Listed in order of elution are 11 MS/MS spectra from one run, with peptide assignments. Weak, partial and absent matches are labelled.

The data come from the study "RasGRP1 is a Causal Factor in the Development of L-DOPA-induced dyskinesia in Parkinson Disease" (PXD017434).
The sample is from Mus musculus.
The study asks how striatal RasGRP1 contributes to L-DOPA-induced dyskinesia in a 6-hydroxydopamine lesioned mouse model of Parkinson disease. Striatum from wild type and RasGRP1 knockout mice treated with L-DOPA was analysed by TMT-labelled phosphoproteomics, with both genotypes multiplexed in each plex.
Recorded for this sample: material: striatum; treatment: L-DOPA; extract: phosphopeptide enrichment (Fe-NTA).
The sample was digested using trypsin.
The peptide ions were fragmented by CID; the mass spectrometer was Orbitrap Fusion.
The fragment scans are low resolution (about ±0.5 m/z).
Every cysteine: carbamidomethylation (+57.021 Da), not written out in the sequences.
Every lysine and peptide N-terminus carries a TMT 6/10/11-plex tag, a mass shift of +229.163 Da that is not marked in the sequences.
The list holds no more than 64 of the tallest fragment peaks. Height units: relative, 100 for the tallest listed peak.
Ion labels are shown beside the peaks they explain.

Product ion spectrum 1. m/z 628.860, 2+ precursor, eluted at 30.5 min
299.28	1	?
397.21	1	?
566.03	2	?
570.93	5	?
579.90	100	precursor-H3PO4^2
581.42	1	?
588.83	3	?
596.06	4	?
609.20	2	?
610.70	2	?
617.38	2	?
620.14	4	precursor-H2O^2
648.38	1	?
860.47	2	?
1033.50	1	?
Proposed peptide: RS[Phospho]SLGAK
How sure: outside chance, 20%
Runners-up: RSS[Phospho]LGAK (outside chance, 20%); RSS[Phospho]IGAK (outside chance, 20%)

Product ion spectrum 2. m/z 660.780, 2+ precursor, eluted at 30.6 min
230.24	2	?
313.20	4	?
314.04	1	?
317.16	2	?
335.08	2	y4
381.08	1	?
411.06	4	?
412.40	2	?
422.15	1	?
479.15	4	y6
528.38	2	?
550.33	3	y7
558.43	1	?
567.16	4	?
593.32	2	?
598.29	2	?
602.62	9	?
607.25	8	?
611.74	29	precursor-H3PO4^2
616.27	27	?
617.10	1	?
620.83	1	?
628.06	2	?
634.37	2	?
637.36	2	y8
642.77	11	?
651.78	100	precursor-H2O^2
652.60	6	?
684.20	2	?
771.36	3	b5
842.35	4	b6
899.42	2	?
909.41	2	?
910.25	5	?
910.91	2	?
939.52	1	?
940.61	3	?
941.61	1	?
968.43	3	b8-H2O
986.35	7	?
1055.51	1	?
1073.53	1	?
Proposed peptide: SAS[Phospho]ESAGSSGTA
How sure: probable, 85%
Runners-up: S[Phospho]ASESAGSSGTA (outside chance, 10%)
The doubt is over which residue is modified.
Chemical formula: C45[13C]4H83N13[15N]O26P | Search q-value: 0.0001 | Source protein: Receptor expression-enhancing protein 1 (Reep1, Q8BGH4) | Order not shown by the fragments: S1-E4, G7-S8, S9-A12

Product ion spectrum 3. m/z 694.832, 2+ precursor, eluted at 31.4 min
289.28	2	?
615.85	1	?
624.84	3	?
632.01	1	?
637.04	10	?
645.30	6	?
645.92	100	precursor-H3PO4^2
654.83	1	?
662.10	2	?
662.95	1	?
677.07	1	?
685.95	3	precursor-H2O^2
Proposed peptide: LRS[Phospho]SMSENR
How sure: outside chance, 20%
Runners-up: LRSS[Phospho]MSENR (outside chance, 20%); LRSSMS[Phospho]ENR (outside chance, 20%)
The doubt is over which residue is modified.

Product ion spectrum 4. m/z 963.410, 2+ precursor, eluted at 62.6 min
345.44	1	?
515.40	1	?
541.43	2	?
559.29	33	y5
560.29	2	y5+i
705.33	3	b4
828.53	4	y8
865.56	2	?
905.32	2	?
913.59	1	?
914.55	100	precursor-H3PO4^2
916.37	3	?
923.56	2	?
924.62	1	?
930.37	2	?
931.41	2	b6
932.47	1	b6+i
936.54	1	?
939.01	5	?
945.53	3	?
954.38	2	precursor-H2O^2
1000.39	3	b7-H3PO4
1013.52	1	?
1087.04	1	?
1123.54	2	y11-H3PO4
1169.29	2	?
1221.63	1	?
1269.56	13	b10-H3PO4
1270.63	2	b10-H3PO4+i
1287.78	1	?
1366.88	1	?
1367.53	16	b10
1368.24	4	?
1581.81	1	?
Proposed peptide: DACEPES[Phospho]GPDPSTVR
How sure: probable, 90%
Runners-up: -
Chemical formula: C72[13C]4H122N20[15N]O33PS | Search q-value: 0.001 | Source protein: Protein bassoon (Bsn, O88737) | Order not shown by the fragments: D1-E4, P5-E6, G8-D10, P11-R15

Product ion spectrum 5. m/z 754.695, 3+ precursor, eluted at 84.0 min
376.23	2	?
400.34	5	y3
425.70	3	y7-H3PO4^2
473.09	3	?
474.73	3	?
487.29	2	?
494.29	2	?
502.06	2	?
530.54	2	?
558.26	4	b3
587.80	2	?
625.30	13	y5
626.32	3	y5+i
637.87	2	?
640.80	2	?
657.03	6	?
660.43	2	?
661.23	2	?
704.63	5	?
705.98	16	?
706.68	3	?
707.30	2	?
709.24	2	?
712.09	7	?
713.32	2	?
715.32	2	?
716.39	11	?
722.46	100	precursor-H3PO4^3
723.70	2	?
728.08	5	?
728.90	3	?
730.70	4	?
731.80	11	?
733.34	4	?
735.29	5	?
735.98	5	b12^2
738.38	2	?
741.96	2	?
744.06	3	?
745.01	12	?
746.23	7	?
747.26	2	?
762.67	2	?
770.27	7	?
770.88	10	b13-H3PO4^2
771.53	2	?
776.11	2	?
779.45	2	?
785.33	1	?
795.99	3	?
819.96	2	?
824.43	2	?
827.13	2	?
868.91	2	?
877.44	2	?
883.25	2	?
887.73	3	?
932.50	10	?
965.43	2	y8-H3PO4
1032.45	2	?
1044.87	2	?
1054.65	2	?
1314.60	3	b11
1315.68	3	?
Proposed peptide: AWAPPASSMADRS[Phospho]PQPQR
How sure: secure, 98%
Runners-up: -
Chemical formula: C91[13C]4H150N28[15N]O31PS | Source protein: Synaptopodin (Synpo, Q8CC35) | Order not shown by the fragments: A1-A3, P4-D11, P14-Q15, P16-R18

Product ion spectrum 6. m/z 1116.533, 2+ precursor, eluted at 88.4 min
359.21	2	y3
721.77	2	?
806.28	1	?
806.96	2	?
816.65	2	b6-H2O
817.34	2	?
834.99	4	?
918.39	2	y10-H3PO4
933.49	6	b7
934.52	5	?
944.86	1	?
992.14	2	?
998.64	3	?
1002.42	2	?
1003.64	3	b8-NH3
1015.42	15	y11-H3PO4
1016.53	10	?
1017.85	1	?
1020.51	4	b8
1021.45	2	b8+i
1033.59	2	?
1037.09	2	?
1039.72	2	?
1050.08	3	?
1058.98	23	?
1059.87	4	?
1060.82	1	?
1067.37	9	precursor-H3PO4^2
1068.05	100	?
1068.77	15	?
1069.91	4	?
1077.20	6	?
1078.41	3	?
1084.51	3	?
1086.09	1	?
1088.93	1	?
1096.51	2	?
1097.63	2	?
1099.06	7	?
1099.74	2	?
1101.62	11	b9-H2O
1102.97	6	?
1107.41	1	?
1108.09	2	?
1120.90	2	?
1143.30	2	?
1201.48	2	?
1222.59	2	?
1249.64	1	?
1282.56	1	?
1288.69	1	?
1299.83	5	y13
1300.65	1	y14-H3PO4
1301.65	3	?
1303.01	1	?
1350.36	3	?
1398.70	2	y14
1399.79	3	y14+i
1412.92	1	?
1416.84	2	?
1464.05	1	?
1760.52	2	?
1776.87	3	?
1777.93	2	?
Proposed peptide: TSSESIVSVPASSTSGS[Phospho]PSR
How sure: uncertain, 55%
Runners-up: TSSESIVSVPASS[Phospho]TSGSPSR (outside chance, 10%); TSSESIVSVPASSTS[Phospho]GSPSR (outside chance, 10%); TSSESIVSVPAS[Phospho]STSGSPSR (outside chance, 5%)
The doubt is over which residue is modified.

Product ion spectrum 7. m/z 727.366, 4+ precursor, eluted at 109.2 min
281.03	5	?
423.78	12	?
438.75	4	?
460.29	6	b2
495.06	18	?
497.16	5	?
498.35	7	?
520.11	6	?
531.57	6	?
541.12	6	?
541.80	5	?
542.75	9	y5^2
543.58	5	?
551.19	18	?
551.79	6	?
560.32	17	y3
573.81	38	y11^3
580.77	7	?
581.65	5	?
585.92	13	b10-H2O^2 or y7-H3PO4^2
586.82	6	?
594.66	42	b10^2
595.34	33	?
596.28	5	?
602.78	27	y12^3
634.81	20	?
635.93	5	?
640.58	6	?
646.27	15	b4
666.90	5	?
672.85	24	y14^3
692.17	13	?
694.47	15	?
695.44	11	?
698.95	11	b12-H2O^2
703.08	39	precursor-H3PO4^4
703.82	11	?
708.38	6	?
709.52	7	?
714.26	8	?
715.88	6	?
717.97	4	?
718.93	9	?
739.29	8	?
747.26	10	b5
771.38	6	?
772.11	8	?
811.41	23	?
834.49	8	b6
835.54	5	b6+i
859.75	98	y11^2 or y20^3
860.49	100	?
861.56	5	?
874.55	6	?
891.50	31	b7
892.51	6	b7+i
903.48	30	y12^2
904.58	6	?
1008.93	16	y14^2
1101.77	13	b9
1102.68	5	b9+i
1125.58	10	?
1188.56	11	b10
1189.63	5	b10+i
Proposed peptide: TESVTSGPLSPEGS[Phospho]PSKS[Phospho]PSK
How sure: favoured, 75%
Runners-up: TESVTSGPLS[Phospho]PEGS[Phospho]PSKSPSK (outside chance, 15%); TESVTSGPLSPEGS[Phospho]PSKSPS[Phospho]K (outside chance, 5%)
The doubt is over which residue is modified.
Source protein: Beta-adducin (Add2, Q9QYB8)

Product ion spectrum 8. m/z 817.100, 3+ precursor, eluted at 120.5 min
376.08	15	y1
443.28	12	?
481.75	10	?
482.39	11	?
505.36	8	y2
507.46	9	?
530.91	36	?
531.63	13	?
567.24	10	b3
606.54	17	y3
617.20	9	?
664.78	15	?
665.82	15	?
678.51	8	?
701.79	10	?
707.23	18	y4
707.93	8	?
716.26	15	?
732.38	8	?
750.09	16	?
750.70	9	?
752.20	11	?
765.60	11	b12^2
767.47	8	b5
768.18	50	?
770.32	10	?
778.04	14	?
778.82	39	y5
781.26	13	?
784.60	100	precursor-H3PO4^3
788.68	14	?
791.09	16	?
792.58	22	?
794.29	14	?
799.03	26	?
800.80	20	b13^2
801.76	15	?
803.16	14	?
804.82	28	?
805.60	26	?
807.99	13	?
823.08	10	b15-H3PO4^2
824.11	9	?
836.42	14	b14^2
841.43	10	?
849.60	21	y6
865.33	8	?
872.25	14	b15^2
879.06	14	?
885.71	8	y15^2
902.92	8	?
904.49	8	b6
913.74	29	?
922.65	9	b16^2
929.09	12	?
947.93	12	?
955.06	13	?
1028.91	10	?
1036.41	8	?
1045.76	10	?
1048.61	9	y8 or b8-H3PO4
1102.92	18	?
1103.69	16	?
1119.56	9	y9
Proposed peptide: GIS[Phospho]LSHQNLAAQAAATTEK
How sure: favoured, 80%
Runners-up: GISLS[Phospho]HQNLAAQAAATTEK (outside chance, 15%)
The doubt is over which residue is modified.
Source protein: Capping protein inhibiting regulator of actin like (Cracdl, F7B0R9)

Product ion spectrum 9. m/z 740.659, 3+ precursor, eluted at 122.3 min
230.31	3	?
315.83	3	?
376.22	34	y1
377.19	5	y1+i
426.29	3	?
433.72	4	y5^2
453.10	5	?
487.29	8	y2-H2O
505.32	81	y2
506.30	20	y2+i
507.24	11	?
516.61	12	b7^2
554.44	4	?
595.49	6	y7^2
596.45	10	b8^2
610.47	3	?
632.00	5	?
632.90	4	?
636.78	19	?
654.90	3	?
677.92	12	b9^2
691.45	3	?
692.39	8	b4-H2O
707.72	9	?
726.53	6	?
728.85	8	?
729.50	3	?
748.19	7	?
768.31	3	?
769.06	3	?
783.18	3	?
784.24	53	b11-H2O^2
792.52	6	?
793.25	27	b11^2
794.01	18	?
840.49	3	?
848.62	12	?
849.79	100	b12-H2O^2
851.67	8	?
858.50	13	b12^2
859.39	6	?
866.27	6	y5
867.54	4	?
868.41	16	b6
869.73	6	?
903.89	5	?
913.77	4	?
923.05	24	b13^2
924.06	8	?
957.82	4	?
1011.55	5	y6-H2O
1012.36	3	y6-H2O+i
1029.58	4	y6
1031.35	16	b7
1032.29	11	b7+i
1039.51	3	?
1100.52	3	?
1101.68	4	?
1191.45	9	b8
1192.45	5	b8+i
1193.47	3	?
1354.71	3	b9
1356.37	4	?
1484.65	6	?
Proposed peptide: S[Phospho]PDTSAYCYETMEK
How sure: uncertain, 50%
Runners-up: SPDTS[Phospho]AYCYETMEK (outside chance, 25%); SPDT[Phospho]SAYCYETMEK (outside chance, 15%); SPDTSAY[Phospho]CYETMEK (outside chance, 10%)
The doubt is over which residue is modified.
Source protein: Microtubule-associated protein 1B (Map1b, P14873)

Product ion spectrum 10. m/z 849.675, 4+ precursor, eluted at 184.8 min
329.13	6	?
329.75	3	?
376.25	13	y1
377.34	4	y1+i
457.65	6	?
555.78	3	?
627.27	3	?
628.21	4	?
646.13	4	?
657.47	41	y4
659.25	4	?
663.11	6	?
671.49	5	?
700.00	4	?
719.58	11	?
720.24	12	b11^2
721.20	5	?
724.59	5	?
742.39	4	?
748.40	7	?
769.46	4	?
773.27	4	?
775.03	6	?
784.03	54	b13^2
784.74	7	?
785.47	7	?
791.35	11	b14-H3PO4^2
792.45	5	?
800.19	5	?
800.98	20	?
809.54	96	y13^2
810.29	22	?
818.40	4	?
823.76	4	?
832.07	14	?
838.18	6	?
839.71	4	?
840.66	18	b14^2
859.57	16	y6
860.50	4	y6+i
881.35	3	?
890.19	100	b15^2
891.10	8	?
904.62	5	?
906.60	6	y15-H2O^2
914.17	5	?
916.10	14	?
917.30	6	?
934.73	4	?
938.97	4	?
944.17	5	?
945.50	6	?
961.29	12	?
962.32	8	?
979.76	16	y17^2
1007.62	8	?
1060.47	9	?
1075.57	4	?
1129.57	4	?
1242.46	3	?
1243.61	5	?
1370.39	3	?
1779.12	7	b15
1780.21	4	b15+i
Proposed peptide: QVS[Phospho]VTNDGSQLGALVPSECGDLSDPALK
How sure: uncertain, 45%
Runners-up: QVSVT[Phospho]NDGSQLGALVPSECGDLSDPALK (outside chance, 25%); QVSVTNDGS[Phospho]QLGALVPSECGDLSDPALK (outside chance, 15%)
The doubt is over which residue is modified.
Source protein: IQ motif and SEC7 domain-containing protein 1 (Iqsec1, Q8R0S2)

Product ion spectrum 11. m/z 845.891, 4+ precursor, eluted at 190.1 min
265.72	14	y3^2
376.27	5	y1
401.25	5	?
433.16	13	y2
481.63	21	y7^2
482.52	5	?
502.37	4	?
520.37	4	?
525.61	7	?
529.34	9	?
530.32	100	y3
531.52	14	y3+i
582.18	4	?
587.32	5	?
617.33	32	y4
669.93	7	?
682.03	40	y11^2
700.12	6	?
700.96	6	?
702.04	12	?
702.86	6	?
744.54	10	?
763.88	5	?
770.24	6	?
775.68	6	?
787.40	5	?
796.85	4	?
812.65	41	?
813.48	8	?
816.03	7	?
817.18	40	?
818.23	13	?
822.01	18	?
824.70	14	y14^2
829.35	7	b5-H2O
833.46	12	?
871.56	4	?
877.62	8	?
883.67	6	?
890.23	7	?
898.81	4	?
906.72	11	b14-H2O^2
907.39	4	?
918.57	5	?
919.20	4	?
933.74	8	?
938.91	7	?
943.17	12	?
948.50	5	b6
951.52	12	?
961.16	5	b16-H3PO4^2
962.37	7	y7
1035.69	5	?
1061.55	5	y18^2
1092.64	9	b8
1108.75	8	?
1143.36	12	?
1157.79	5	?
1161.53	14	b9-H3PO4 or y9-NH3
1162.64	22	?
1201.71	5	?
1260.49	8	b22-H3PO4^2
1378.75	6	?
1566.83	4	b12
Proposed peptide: GYSYFTGSS[Phospho]PPLS[Phospho]PSTPSESPTFSPGK
How sure: favoured, 65%
Runners-up: GYSYFTGS[Phospho]SPPLS[Phospho]PSTPSESPTFSPGK (outside chance, 5%); GYSYFTGSSPPLS[Phospho]PST[Phospho]PSESPTFSPGK (outside chance, 5%)
The doubt is over which residue is modified.